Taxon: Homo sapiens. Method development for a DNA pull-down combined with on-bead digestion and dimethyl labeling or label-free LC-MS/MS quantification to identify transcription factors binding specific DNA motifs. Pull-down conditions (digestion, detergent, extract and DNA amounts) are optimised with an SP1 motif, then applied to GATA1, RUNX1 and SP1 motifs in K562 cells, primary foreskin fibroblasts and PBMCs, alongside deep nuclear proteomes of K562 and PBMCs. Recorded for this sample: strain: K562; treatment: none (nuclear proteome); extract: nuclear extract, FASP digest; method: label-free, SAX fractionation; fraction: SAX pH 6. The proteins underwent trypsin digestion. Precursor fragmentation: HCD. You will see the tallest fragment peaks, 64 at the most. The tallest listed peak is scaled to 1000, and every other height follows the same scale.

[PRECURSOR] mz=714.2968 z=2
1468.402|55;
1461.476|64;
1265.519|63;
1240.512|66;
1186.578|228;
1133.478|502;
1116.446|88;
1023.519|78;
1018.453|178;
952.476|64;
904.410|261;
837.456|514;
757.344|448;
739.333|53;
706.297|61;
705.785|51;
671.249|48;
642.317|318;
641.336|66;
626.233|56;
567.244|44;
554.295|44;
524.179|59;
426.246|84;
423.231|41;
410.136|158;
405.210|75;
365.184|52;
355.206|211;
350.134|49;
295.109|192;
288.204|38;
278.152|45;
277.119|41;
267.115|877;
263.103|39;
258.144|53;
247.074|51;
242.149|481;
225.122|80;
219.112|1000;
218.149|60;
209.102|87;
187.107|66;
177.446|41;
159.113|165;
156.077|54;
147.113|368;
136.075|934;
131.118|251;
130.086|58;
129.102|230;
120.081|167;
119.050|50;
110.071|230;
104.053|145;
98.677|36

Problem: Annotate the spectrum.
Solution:
- y1 +K, 147.113
- y2 +A, 218.149
- y3 +H, 355.206
- y4 +A, 426.246
- y6 +SE, 642.317
- y7 +D, 757.344
- y8 +F, 904.410
- y9 +N, 1018.453
- y10 +N[Deamidated], 1133.478
- y10^2, 567.244
- b2 +YM, 295.109
- b3 +N[Deamidated], 410.136
- b4 +N, 524.179
- b5 +F, 671.249
- y1-H2O, 129.102
- y1-NH3, 130.086
- y7-H2O, 739.333
- y10-NH3, 1116.446
- a2, 267.115
- precursor-NH3^2, 705.785
- internal AH, 209.102
- internal MN[Deamidated], 247.074
- internal FD, 263.103
- internal FDS, 350.134
- immonium M, 104.053
- immonium H, 110.071
- immonium F, 120.081
- immonium Y, 136.075

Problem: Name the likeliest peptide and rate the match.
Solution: YMN[Deamidated]NFDSEAHAK (confident, 99%)